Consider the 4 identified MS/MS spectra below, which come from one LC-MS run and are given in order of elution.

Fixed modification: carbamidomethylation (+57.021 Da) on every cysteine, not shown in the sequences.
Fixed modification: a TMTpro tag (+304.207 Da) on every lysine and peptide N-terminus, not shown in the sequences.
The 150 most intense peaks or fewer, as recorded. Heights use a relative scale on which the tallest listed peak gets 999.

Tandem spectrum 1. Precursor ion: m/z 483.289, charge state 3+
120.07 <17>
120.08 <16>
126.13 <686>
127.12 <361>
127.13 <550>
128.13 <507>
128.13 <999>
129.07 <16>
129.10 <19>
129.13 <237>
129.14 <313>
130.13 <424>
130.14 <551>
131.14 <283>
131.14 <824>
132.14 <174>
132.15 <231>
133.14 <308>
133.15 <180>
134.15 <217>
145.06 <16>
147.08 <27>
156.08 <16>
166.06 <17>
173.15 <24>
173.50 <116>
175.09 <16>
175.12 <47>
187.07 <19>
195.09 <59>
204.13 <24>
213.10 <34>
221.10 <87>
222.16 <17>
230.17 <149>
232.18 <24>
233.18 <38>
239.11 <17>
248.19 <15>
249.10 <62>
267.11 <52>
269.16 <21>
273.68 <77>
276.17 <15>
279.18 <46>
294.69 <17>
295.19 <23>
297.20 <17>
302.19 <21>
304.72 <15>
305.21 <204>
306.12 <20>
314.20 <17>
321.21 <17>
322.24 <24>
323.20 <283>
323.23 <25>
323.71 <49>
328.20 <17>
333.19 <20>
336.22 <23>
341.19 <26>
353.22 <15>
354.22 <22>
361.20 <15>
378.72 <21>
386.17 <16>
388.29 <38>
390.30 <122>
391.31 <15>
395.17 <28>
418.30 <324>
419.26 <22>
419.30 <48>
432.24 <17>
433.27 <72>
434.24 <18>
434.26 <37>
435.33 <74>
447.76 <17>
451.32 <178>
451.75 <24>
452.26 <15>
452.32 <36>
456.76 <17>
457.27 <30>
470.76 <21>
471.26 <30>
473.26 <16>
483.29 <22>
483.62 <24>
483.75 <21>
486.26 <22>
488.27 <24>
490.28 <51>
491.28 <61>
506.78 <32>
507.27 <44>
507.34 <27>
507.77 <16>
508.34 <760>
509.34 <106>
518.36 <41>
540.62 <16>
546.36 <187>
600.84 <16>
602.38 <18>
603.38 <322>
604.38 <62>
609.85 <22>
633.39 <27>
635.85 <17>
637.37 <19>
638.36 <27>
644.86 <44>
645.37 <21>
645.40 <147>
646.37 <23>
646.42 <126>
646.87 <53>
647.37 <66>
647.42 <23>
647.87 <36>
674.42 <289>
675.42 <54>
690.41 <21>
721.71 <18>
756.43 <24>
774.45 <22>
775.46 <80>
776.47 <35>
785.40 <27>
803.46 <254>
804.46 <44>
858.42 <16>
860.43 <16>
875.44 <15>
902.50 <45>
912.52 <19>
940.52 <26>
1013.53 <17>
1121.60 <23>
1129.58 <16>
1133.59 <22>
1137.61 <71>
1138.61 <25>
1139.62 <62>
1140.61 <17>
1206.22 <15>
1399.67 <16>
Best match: LQGAEHGK (prob. 0.99)
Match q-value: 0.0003
Explained peaks: reporter ion (128.13), reporter ion (131.14), y2 (508.34), reporter ion (126.13), reporter ion (130.14), reporter ion (127.13), reporter ion (128.13), reporter ion (130.13), reporter ion (127.12), b1 (418.30), b3 (603.38), reporter ion (129.14), reporter ion (133.14), b4 (674.42), reporter ion (131.14), y3 2+ (323.20), b5 (803.46), reporter ion (129.13), reporter ion (132.15), reporter ion (134.15), cleaved tag (305.21), b2 (546.36), reporter ion (133.15), y1 (451.32), reporter ion (132.14), y3 (645.40), a4 (646.42), a1 (390.30), y2 13C (509.34), a5 (775.46), b3 13C (604.38), int. EH-H2O (249.10), int. HG (195.09), b4 13C (675.42), int. EH (267.11), y3 2+ 13C (323.71), b1 13C (419.30), y6 (902.50), b5 13C (804.46), y7-NH3 2+ (507.27), a2 (518.36), y1 13C (452.32), a5 13C (776.47), y7-H2O 2+ (506.78), int. GAEH (395.17), b6 (940.52), prec 3+ 13C (483.62), y4-H2O (756.43), y6 2+ (451.75), a4 13C (647.42), y4 (774.45), prec 3+ (483.29), y4-H2O 2+ (378.72), b6 2+ (470.76), a6 (912.52), y7-NH3 (1013.53), int. EH-CO (239.11), int. GA (129.07), int. QGAE (386.17), y7-NH3 2+ 13C (507.77), a1 13C (391.31), y6 2+ 13C (452.26)

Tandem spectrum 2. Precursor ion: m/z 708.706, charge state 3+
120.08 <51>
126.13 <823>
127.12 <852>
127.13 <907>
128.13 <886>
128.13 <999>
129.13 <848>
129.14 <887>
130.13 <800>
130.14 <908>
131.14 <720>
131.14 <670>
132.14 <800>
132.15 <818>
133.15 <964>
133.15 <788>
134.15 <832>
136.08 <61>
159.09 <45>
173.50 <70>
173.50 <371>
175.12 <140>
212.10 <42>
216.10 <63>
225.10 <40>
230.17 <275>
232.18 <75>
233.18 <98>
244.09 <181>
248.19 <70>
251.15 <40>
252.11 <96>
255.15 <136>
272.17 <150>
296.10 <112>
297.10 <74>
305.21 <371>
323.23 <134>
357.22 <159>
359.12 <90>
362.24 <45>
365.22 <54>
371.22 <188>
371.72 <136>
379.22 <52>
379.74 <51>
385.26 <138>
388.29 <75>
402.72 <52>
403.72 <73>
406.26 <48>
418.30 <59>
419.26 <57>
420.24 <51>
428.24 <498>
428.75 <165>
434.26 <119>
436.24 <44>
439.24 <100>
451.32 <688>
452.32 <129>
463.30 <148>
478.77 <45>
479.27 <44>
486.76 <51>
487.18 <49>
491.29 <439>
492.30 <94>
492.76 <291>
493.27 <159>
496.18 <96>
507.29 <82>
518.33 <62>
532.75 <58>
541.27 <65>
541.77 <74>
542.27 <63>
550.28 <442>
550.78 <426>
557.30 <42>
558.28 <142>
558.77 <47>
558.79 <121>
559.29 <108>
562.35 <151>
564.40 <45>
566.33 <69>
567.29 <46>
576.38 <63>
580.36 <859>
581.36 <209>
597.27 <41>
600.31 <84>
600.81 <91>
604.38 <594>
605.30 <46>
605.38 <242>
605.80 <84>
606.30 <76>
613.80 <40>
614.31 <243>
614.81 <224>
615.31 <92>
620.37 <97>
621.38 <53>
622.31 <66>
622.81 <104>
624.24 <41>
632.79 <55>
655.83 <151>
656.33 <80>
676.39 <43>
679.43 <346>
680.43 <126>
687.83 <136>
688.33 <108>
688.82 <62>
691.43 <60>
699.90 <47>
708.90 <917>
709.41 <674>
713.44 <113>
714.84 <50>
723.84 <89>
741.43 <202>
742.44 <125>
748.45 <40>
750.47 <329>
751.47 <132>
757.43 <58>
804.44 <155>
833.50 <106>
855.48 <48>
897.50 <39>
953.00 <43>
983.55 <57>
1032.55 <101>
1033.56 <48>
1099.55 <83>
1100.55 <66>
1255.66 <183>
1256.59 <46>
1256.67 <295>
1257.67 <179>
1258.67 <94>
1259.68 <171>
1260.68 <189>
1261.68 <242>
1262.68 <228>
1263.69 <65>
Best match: WLHNEDQM[+15.9949]AVEK (prob. 0.99)
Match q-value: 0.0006
Explained peaks: reporter ion (128.13), reporter ion (133.15), reporter ion (130.14), reporter ion (127.13), reporter ion (129.14), reporter ion (128.13), y2 (580.36), reporter ion (127.12), reporter ion (129.13), reporter ion (134.15), reporter ion (126.13), reporter ion (132.15), reporter ion (130.13), reporter ion (132.14), reporter ion (133.15), reporter ion (131.14), y1 (451.32), reporter ion (131.14), b2 (604.38), b4 2+ (428.24), b6 2+ (550.28), b1 (491.29), b6 2+ 13C (550.78), cleaved tag (305.21), y3 (679.43), y4 (750.47), b5 2+ (492.76), b7 2+ (614.31), b2 13C (605.38), b7 2+ 13C (614.81), y2 13C (581.36), b3 (741.43), b3 2+ (371.22), int. NE (244.09), b4 2+ 13C (428.75), b5 2+ 13C (493.27), y2-H2O (562.35), a1 (463.30), b3 2+ 13C (371.72), b8 2+ (687.83), y4 13C (751.47), y1 13C (452.32), y3 13C (680.43), b3 13C (742.44), a3 (713.44), b8 2+ 13C (688.33), y5-CH4SO (833.50), int. HN (252.11), int. HNED (496.18), b1 13C (492.30), b7 2+ 13C2 (615.31), int. NED (359.12), b7-NH3 2+ (605.80), b6 (1099.55), b7-NH3 2+ 13C (606.30), b6-NH3 2+ (541.77), b6 13C (1100.55), b6-H2O 2+ (541.27), b6-NH3 2+ 13C (542.27), int. NE-CO (216.10), a2 (576.38), b8 2+ 13C2 (688.82), int. NEDQ (487.18), b4 (855.48), b7-H2O 2+ (605.30), Imm-W (159.09), int. LH (251.15), y5 (897.50)

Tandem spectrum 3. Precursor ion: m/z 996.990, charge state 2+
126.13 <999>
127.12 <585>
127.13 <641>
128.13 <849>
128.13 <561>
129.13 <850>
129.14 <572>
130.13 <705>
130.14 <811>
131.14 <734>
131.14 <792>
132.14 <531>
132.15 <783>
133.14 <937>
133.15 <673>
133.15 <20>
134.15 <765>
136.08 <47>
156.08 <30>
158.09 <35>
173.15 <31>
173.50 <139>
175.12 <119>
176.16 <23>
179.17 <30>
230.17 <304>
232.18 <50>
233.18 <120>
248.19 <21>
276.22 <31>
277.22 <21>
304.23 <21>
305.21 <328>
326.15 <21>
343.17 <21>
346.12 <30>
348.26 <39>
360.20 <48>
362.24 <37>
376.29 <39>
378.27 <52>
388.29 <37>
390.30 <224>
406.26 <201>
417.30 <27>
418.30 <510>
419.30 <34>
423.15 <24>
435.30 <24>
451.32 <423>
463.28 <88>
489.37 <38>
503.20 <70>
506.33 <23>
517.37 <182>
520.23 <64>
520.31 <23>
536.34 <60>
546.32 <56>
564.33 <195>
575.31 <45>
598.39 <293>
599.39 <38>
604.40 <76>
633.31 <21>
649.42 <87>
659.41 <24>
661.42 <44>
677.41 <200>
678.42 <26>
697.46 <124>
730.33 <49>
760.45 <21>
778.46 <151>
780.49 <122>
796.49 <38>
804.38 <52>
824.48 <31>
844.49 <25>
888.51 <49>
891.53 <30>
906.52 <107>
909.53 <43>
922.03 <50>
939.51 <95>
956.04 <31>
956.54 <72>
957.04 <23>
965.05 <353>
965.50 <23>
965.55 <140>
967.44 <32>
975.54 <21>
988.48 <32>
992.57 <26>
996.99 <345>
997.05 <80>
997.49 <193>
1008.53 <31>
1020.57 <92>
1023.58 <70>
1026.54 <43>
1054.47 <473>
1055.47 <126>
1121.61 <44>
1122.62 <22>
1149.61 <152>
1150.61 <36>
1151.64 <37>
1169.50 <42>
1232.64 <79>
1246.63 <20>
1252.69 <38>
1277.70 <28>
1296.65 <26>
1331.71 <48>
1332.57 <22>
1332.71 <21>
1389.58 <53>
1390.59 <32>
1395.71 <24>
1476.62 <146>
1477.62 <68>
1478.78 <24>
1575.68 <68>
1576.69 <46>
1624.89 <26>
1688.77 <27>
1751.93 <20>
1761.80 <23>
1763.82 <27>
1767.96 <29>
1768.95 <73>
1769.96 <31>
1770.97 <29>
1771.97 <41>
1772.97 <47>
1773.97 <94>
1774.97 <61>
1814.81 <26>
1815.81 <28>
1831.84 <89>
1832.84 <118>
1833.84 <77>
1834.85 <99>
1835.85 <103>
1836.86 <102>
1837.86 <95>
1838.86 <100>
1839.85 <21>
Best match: LVSGYDSYGNICGQR (prob. 0.99)
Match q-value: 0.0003
Explained peaks: reporter ion (126.13), reporter ion (133.14), reporter ion (129.13), reporter ion (128.13), reporter ion (130.14), reporter ion (131.14), reporter ion (132.15), reporter ion (134.15), reporter ion (131.14), reporter ion (130.13), reporter ion (133.15), reporter ion (127.13), reporter ion (127.12), reporter ion (129.14), reporter ion (128.13), reporter ion (132.14), b1 (418.30), y9 (1054.47), prec 2+ (996.99), cleaved tag (305.21), a1 (390.30), prec 2+ 13C (997.49), b2 (517.37), y13 (1476.62), y9 13C (1055.47), y1 (175.12), b6 (939.51), b3 (604.40), y4-NH3 (503.20), y13 13C (1477.62), y14 (1575.68), y4 (520.23), y12 (1389.58), y7 (804.38), y6-NH3 (730.33), y3 (360.20), Imm-Y (136.08), y14 13C (1576.69), b4 (661.42), b7 (1026.54), y10 (1169.50), a2 (489.37), a5 (796.49), y1-NH3 (158.09), b1 13C (419.30), y8 (967.44), y12 13C (1390.59), prec-NH3 2+ (988.48), b7-H2O (1008.53), b5 (824.48), int. CGQ (346.12), int. SGYD (423.15), y11 (1332.57), y3-NH3 (343.17), y5 (633.31), b9 (1246.63), reporter ion (133.15)
Likely interfering peptide: TGTLTQNEM[+15.9949]VFK (2+), giving y1 (451.32), b2 (463.28), b3 (564.33), y2 (598.39), b4 (677.41), y3 (697.46), b5 (778.46), y4 (844.49), b6 (906.52), b7 (1020.57), b8 (1149.61), b9 (1296.65), b10 (1395.71)

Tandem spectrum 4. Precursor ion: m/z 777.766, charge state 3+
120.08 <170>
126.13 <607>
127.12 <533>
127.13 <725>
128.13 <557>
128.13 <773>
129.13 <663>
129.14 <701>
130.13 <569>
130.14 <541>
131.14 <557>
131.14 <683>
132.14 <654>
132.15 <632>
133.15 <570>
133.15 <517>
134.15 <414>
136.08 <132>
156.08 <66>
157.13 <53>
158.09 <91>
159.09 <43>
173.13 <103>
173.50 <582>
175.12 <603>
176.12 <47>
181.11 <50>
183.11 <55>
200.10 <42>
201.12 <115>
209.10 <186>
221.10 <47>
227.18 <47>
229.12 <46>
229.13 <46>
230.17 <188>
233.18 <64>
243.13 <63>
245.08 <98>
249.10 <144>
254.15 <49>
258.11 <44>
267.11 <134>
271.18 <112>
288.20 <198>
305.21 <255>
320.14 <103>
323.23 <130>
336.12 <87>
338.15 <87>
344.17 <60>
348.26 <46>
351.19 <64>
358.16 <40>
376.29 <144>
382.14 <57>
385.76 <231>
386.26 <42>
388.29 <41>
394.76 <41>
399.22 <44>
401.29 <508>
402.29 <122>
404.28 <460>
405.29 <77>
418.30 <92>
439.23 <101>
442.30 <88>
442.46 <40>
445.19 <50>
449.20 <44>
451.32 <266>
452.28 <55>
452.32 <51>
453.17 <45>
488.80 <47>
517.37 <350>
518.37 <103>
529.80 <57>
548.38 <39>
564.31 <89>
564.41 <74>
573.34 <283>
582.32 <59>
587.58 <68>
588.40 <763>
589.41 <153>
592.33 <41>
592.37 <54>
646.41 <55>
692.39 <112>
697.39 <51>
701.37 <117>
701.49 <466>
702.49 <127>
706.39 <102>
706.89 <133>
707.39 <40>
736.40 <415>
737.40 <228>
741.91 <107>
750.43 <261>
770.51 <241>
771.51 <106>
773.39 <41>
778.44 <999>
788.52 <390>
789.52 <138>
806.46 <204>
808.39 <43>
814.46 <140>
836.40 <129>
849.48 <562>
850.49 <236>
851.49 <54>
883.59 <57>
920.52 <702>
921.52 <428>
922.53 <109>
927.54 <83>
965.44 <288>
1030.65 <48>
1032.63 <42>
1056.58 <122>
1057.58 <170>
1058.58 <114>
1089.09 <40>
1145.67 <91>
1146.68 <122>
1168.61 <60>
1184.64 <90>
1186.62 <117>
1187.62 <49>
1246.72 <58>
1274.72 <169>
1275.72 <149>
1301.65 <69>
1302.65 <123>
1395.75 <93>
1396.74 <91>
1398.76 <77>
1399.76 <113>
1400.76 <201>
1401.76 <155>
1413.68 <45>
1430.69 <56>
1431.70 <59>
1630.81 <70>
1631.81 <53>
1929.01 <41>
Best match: VLALSLEDEHALYGDIIR (prob. 0.99)
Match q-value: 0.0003
Explained peaks: reporter ion (128.13), b3 (588.40), reporter ion (127.13), y8 (920.52), reporter ion (129.14), reporter ion (131.14), reporter ion (129.13), reporter ion (132.14), reporter ion (132.15), reporter ion (126.13), y1 (175.12), reporter ion (133.15), reporter ion (130.13), y7 (849.48), reporter ion (128.13), reporter ion (131.14), reporter ion (130.14), reporter ion (127.12), reporter ion (133.15), y3 (401.29), b4 (701.49), b1 (404.28), y8 13C (921.52), y6 (736.40), reporter ion (134.15), b5 (788.52), b2 (517.37), y5 (573.34), cleaved tag (305.21), b5-H2O (770.51), y7 13C (850.49), y6 13C (737.40), y2 (288.20), int. HA (209.10), y9 (1057.58), b9 (1274.72), b3 13C (589.41), b9 13C (1275.72), a1 (376.29), int. EH-H2O (249.10), b5 13C (789.52), int. EH (267.11), b10 2+ 13C (706.89), Imm-Y (136.08), b4 13C (702.49), b8 13C (1146.68), y3 13C (402.29), y10 (1186.62), int. LS (201.12), y9 13C (1058.58), y2-NH3 (271.18), y8 13C2 (922.53), b11 2+ (741.91), b5-H2O 13C (771.51), int. LS-CO (173.13), b2 13C (518.37), int. EHA-H2O (320.14), b10 2+ (706.39), int. ED (245.08), b8 (1145.67), y1-NH3 (158.09), int. EHA (338.15), int. YGD (336.12), b1 13C (405.29), y14 (1630.81), y11 (1301.65), int. LE (243.13), y10-H2O (1168.61), y12 13C (1431.70), a9 (1246.72), int. DEH (382.14), b6-H2O (883.59), y12 (1430.69), int. LS-H2O (183.11), y7 13C2 (851.49), y14 13C (1631.81), b10-H2O 2+ (697.39), int. HA-CO (181.11), int. SLED (445.19), y10 13C (1187.62), b7 (1030.65), y1 13C (176.12), int. II (227.18), int. DI (229.12), int. DEHA (453.17), int. GDII (399.22), int. LYGD (449.20), b10 2+ 13C2 (707.39), int. LED (358.16)

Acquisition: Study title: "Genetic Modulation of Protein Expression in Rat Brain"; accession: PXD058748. Sampled organism(s): Rattus norvegicus. Sample conditions: material: whole brain. Proteolysis was carried out with trypsin. MS2 spectra: HCD, acquired on Orbitrap Fusion.